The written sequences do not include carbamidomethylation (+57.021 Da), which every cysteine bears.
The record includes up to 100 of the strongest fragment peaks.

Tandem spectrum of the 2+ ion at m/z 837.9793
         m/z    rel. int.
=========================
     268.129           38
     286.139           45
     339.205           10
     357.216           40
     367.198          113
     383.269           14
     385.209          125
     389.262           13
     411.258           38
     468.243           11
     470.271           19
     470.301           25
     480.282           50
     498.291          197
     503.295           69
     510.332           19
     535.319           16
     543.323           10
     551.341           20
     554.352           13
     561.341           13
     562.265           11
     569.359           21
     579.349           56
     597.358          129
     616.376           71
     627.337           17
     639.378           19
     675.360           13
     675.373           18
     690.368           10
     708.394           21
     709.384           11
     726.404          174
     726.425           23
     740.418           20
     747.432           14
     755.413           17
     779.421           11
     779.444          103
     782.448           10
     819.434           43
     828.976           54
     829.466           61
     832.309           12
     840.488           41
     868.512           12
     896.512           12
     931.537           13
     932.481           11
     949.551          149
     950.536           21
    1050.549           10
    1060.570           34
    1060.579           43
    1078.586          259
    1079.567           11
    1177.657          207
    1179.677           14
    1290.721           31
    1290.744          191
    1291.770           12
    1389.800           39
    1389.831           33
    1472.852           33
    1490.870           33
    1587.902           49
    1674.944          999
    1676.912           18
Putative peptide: SPTVLVELGYINNKK
Confidence in the match: 99%
Next best: none in contention
Formula: C76H127N19O23
Monoisotopic mass: 1673.9352 Da
Precursor mass error: +5.3 ppm
Bonds covered: 10 of 14
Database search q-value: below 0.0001
Source protein: N-acetylmuramoyl-L-alanine amidase (D1632_06280, A0A3M7LB26)
Species: Chryseobacterium nematophagum
Peaks accounted for: 268.129 [b_3-H2O], 286.139 [b_3], 357.216 [a_4], 367.198 [b_4-H2O], 385.209 [b_4], 411.258 [int. PTVL], 470.271 [int. INNK], 470.301 [a_5], 480.282 [b_5-H2O], 498.291 [b_5], 503.295 [y_4], 510.332 [int. PTVLV], 579.349 [b_6-H2O], 597.358 [b_6], 616.376 [y_5], 708.394 [b_7-H2O], 726.404 [b_7], 779.444 [y_6], 819.434 [y_7-NH3], 828.976 [parent-H2O++], 829.466 [parent-NH3++], 868.512 [a_9], 896.512 [b_9], 949.551 [y_8], 1060.579 [y_9-H2O], 1078.586 [y_9], 1177.657 [y_10], 1290.744 [y_11], 1389.800 [y_12], 1472.852 [y_13-H2O], 1490.870 [y_13], 1587.902 [y_14], 1674.944 [parent]

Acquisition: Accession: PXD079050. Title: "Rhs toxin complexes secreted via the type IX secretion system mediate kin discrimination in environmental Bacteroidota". Source species: Chryseobacterium nematophagum. Recorded for this sample: material: culture supernatant (secreted proteins); genotype: wild type; time: overnight culture; extract: TCA precipitation. Enzyme used for proteolysis: trypsin. Acquisition was done on timsTOF HT.